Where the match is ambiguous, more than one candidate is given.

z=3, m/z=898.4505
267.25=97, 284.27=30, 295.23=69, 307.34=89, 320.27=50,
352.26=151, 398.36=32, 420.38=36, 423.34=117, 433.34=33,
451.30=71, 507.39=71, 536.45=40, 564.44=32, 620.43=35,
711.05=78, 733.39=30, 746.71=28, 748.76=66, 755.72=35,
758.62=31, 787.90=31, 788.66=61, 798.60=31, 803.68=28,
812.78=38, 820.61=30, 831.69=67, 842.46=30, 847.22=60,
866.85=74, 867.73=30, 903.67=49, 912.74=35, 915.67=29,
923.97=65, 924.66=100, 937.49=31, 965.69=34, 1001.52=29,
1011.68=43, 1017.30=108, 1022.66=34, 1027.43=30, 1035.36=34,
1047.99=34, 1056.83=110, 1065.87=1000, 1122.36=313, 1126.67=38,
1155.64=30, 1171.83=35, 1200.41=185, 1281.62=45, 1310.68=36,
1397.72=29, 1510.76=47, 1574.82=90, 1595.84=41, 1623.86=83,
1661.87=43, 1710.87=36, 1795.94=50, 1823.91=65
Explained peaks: y2 +C(cam)K = 307.34 | y3 +I = 420.38 | y4 +S = 507.39 | y5 +L = 620.43 | y6 +L = 733.39 | y7 +S = 820.61 | y14 = 1574.82 | y15 +S = 1661.87 | y15 2+ = 831.69 | y18 2+ +WNA = 1017.30 | y19 2+ +P = 1065.87 | y20 2+ +L = 1122.36 | y21 2+ +V = 1171.83 | y22 2+ +G = 1200.41 | b2 +MY = 295.23 | b3 +G = 352.26 | b4 +V = 451.30 | b5 +L = 564.44 | b17 2+ = 937.49 | y19-H2O 2+ = 1056.83 | b4-H2O = 433.34 | a2 = 267.25 | a4 = 423.34
Match: MYGVLPWNASPGRVC(cam)GQSLLSIC(cam)K 99%
Modified residues: carbamidomethylation on C15 and carbamidomethylation on C23 | Mass error: +0.3 ppm | Matched intensity: 61% | Neutral mass: 2692.330 Da

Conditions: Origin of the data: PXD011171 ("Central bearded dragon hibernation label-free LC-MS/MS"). Organism of origin: Pogona vitticeps. Enzymatic digestion was performed using trypsin. The data come from Orbitrap Fusion Lumos. Low-resolution MS/MS; allow 0.5 m/z on fragment masses.